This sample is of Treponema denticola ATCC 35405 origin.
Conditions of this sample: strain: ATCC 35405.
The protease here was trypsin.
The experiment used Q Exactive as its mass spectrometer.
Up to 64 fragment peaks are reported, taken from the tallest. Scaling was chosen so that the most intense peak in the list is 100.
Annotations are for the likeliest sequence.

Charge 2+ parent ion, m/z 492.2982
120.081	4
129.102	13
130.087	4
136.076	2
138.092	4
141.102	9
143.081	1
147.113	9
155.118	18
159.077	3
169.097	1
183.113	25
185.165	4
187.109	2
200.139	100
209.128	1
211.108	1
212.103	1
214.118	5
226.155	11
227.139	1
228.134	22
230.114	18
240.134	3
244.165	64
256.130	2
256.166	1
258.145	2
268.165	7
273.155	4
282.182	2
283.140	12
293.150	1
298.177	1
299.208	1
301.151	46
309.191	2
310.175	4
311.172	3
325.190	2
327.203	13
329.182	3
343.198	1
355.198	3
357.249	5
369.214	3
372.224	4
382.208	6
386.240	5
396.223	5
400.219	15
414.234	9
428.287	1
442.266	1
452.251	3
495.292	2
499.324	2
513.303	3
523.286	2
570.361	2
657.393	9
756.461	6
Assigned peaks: a2 200.139, y2 244.165, int(SAAA) 301.151, b2 228.134, int(SAA) 230.114, y1-H2O 129.102, b3 327.203, y2-H2O 226.155, y1 147.113, y7 657.393, b4 414.234, y8 756.461, b4-H2O 396.223, y3 357.249, int(AAA) 214.118, a4 386.240, b3-NH3 310.175, y1-NH3 130.087, int(VSAA) 329.182, int(SA) 159.077, int(VSA-H2O) 240.134, int(VS) 187.109, y6 570.361, int(VSA) 258.145, int(AIP) 282.182, y5 499.324, b3-H2O 309.191, int(SAA-H2O) 212.103, b2-NH3 211.108, int(VS-H2O) 169.097, y4 428.287, y2-NH3 227.139, int(AAI) 256.166, a3 299.208, int(AA) 143.081
Plausible peptides:
- NLVSAAAIPK - high, 99%
Elemental formula: C44H78N12O13; Theoretical neutral mass: 982.5811 Da; Error: +0.7 ppm; Explained intensity: 73%; Backbone bonds with an ion: 8 of 9; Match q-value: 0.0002; Protein match: Surface antigen, putative (TDE_2735, Q73J41); Position in protein: 214-223; Protein's organism: Treponema denticola; Precursor neutral mass: 982.582 Da